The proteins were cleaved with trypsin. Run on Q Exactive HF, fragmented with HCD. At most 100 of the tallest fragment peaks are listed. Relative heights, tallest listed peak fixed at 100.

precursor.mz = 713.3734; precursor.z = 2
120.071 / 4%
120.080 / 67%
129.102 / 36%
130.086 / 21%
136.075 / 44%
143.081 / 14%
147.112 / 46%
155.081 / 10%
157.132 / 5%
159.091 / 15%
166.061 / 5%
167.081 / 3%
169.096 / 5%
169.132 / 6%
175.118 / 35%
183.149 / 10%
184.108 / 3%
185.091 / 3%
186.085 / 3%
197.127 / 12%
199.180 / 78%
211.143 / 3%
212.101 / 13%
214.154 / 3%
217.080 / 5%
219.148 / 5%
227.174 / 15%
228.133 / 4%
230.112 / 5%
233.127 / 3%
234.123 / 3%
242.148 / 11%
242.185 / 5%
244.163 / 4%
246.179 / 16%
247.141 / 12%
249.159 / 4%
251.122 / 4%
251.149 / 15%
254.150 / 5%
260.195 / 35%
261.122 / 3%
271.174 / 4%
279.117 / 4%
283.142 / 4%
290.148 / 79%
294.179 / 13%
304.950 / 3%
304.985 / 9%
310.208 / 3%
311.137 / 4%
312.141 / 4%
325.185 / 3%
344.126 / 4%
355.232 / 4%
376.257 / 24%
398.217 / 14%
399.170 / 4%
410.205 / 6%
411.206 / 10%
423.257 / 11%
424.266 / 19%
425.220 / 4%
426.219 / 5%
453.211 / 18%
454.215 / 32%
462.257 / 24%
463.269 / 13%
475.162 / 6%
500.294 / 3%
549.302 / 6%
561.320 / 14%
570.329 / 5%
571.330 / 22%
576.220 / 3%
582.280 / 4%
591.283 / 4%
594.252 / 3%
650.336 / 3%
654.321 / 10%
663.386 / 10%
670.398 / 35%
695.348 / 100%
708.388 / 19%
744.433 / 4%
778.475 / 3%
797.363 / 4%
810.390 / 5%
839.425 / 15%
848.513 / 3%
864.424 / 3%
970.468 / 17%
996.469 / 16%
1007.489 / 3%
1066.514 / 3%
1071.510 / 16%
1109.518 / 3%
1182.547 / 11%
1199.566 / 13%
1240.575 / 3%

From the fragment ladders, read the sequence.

The precursor at m/z 713.3734 with charge 2+ has a neutral mass of 1424.732 Da.

The y ladder begins at 19.018 (water plus a proton) and is read from the C-terminus:
y1 147.112: +128.094 = K
y2 246.179: +99.067 = V
y4 462.257: +216.078 = a gap that may be D + T, or E + S (this step gives no order)
y5 561.320: +99.063 = V
y6 708.388: +147.068 = F
y7 839.425: +131.037 = M
y8 970.468: +131.043 = M
y9 1071.510: +101.042 = T
y10 1199.566: +128.056 = Q
From the last y ion up to MH+: 226.17 = maybe L/I + L/I

b series, read from the N-terminus, beginning at a proton (1.007):
b2 227.174: +226.167 = maybe L/I + L/I
b3 355.232: +128.058 = Q

Sequence with mass gaps: <226.167>QTMMFV<216.078>VK.

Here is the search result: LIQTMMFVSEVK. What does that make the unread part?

226.167: LI, 226.168 by calculation
216.078: SE, 216.075 by calculation
The peptide's calculated mass is 1424.741 Da.

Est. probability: 99%
Peak assignments:
- 120.080: Imm-F
- 129.102: y1-H2O
- 130.086: y1-NH3
- 147.112: y1
- 199.180: a2
- 227.174: b2
- 246.179: y2
- 355.232: b3
- 411.206: y7-H2O++
- 462.257: y4
- 561.320: y5
- 591.283: y10-H2O++
- 708.388: y6
- 839.425: y7
- 970.468: y8
- 1071.510: y9
- 1182.547: y10-NH3
- 1199.566: y10